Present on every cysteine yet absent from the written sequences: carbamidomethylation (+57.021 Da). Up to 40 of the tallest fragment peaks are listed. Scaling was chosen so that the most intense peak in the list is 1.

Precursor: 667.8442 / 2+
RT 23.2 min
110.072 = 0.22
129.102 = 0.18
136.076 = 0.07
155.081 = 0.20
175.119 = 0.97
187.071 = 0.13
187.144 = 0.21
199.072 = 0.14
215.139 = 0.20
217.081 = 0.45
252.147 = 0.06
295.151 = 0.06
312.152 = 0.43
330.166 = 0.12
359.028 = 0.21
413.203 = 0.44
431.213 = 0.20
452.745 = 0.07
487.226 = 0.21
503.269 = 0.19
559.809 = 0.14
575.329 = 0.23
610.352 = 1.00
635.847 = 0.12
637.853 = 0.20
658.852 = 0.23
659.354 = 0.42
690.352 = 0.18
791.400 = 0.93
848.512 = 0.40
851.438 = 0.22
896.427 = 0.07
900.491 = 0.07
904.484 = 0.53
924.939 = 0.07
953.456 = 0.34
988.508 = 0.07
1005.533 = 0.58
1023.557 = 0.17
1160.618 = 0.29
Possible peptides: {"DTLTITDNRTGK": "90%"}
Modified residues: none
Monoisotopic mass: 1333.6838 Da
Error: -7.4 ppm
Share of listed intensity explained: 50%
Cleavages seen: 6 of 11
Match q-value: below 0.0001
Taxon: Myxococcus xanthus
Precursor neutral mass: 1333.674 Da
Order not fixed by the main ion series: D1-T2, N8-K12
Ions assigned: 575.329 y5, 690.352 y6, 791.400 y7, 904.484 y8, 452.745 y8^2, 1005.533 y9, 503.269 y9^2, 559.809 y10^2, 217.081 b2, 330.166 b3, 431.213 b4, 129.102 y1-18, 988.508 y9-17, 199.072 b2-18, 312.152 b3-18, 413.203 b4-18, 187.144 TL-28 internal, 215.139 TL internal, 487.226 TDNR internal

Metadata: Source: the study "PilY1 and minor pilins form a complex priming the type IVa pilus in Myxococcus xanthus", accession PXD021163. The sample originates from Myxococcus xanthus DK 1622. The sample: strain: DK1622 derivative. Digest: trypsin. Recorded on Q Exactive.